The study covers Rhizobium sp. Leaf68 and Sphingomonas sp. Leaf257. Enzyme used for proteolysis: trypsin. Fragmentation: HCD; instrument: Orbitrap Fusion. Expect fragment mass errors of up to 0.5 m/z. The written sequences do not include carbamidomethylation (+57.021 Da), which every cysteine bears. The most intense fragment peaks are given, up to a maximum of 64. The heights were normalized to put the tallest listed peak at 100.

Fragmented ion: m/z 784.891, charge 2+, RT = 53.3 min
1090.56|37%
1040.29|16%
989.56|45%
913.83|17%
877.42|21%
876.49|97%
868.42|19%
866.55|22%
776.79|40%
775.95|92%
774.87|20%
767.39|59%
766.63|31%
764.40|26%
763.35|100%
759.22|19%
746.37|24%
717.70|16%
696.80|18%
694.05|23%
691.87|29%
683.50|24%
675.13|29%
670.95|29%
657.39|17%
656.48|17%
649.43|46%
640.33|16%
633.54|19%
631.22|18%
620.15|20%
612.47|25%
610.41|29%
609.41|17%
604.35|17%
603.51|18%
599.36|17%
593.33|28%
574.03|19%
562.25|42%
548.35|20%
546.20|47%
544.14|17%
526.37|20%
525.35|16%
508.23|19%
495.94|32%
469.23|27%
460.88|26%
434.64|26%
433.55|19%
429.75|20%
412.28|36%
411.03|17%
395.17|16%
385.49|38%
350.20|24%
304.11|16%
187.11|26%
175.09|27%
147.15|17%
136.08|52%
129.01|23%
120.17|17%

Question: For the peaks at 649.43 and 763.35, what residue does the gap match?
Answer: The residue mass of asparagine (N) is 114.04, which matches the gap of 113.92.

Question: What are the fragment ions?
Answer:
  175.09 y1 +R
  548.35 y4 +NMK
  649.43 y5 +T
  763.35 y6 +N
  876.49 y7 +L
  989.56 y8 +L
  1090.56 y9 +T
  546.20 y9^2
  610.41 y10^2 +E
  691.87 y11^2 +Y
  187.11 b2 +EG
  350.20 b3 +Y
  746.37 y6-17
  562.25 b5-18
  775.95 p-18^2
  136.08 imm(Y)
  764.40 y6 iso1
  877.42 y7 iso1

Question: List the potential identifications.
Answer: EGYETLLNTNMKR
ID confidence: near certain
Not ruled out: none close

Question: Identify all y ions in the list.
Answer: y1, y4, y5, y6, y7, y8, y9, y10 and y11.

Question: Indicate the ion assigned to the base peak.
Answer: That peak, m/z 763.35, is y6: the last 6 residues (NTNMKR), charge 1+.

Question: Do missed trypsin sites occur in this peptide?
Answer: Cleavage was missed after K12, for a total of 1.

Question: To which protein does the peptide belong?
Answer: Xylose isomerase (xylA, A0ABU5LPV6, Sphingomonas sanguinis), residues 193 to 205; number of other genes with the same peptide: 2.